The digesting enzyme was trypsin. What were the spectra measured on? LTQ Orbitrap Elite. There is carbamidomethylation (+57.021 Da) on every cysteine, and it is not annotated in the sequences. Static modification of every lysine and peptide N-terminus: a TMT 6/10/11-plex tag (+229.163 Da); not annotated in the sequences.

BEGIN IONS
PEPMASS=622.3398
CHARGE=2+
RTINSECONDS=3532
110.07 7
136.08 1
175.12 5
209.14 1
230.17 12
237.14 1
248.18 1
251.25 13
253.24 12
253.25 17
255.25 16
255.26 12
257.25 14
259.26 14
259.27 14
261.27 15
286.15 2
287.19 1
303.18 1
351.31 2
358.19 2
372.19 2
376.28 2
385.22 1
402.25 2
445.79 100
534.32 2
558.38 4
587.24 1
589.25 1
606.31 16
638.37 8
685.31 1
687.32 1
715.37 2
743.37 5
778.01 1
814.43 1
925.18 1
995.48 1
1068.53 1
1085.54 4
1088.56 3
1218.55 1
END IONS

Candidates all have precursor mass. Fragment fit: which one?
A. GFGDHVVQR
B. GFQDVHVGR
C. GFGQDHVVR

Answer: A
The matched b and y ions number 8 for A, 2 for B and 2 for C.

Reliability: 99%
What each peak is: 110.07 -> immonium H, 175.12 -> y1, 230.17 -> cleaved tag, 286.15 -> y2-NH3, 287.19 -> b1, 303.18 -> y2, 372.19 -> b5^2, 385.22 -> y3-NH3, 402.25 -> y3, 606.31 -> b4, 638.37 -> y5, 715.37 -> a5, 743.37 -> b5